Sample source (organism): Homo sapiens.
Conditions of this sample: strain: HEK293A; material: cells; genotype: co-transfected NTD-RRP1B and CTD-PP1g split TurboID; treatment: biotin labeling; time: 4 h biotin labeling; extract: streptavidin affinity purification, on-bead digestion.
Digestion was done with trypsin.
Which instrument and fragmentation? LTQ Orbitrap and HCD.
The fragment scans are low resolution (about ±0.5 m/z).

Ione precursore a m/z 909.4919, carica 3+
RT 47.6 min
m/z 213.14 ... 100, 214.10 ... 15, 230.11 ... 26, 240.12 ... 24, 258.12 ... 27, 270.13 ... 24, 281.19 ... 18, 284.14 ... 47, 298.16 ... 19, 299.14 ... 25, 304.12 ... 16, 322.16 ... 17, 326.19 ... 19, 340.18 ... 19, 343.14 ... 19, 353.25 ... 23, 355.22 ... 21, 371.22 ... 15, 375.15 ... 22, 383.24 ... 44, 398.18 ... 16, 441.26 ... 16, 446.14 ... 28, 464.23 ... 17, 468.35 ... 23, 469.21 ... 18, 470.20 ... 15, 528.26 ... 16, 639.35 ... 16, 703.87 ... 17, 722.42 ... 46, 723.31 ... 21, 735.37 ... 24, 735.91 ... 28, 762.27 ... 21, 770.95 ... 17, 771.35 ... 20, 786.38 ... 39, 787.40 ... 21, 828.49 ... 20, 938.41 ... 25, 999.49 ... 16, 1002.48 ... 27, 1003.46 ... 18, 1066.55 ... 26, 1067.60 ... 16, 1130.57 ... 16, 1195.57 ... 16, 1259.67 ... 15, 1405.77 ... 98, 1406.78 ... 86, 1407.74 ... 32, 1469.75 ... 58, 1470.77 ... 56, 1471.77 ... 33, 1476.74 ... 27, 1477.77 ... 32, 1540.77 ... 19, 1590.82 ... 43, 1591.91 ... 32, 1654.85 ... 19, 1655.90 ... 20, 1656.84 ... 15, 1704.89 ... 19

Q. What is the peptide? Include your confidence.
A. LVLGLSFSAALNAPIEKTDFGIFRM[+15.9949] [firm, 99%]

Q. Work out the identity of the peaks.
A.
m/z 322.16: y2
m/z 469.21: y3
m/z 639.35: y5
m/z 786.38: y6
m/z 1002.48: y8
m/z 1130.57: y9
m/z 1259.67: y10
m/z 1469.75: y12
m/z 735.37: y12^2
m/z 1540.77: y13
m/z 771.35: y13^2
m/z 1654.85: y14
m/z 999.49: y18^2
m/z 213.14: b2
m/z 326.19: b3
m/z 383.24: b4
m/z 304.12: y2-H2O
m/z 298.16: a3
m/z 355.22: a4
m/z 468.35: a5
m/z 787.40: y6 iso1
m/z 1003.46: y8 iso1
m/z 1470.77: y12 iso1
m/z 1655.90: y14 iso1